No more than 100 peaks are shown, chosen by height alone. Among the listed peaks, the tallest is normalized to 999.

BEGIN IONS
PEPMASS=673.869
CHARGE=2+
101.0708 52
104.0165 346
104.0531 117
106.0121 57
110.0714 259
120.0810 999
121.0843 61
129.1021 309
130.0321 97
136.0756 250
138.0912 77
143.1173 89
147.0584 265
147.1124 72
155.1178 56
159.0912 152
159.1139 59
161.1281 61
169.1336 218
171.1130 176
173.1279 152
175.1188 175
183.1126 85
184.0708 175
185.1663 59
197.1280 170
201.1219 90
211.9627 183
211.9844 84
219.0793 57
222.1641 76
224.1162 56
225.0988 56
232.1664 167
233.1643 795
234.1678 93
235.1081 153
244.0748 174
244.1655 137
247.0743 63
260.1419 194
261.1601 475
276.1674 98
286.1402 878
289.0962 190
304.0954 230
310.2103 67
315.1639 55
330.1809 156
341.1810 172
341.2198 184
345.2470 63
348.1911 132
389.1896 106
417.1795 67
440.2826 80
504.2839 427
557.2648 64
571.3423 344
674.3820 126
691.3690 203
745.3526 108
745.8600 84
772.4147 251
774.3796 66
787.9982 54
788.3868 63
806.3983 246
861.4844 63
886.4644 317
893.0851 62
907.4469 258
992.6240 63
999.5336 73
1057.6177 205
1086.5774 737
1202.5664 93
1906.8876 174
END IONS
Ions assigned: none made
Proposed sequence: no peptide assigned

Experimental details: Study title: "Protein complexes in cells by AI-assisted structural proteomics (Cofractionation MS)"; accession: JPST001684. In terms of species, the sample is from Bacillus subtilis subsp. subtilis str. 168. Recorded for this sample: strain: 168. The digesting enzyme was trypsin. Measured on Q Exactive.